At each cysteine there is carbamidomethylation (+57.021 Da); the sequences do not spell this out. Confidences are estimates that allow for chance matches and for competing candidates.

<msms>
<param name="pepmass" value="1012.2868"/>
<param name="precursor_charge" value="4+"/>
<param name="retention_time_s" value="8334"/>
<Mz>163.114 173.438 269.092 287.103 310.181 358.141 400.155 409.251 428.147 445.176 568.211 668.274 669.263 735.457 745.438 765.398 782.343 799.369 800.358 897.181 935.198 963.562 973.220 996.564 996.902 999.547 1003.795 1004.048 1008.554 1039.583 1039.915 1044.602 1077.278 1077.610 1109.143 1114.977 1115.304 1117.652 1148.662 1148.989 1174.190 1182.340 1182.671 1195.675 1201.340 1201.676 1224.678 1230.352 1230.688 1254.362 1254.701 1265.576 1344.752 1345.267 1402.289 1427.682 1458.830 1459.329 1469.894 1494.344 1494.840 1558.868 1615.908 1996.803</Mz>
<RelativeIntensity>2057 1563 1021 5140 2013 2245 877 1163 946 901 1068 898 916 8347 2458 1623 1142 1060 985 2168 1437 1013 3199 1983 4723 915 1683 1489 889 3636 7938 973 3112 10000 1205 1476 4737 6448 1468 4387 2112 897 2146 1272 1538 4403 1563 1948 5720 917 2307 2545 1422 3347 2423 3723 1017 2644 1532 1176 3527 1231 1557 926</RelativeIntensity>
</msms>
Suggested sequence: no reliable match

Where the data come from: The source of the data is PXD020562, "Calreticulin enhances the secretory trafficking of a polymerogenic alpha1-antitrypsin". Source organism: Homo sapiens. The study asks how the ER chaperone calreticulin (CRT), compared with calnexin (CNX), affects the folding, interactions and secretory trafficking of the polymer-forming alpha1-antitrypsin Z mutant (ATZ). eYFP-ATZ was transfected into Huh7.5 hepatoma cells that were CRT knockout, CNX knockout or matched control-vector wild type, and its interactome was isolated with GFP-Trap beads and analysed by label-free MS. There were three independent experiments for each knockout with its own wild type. Sample details: strain: Huh7.5; material: hepatoma cells; treatment: transfected with eYFP-ATZ; extract: GFP-Trap pull-down of eYFP-ATZ. Enzyme used for proteolysis: trypsin. Spectra were acquired by HCD fragmentation.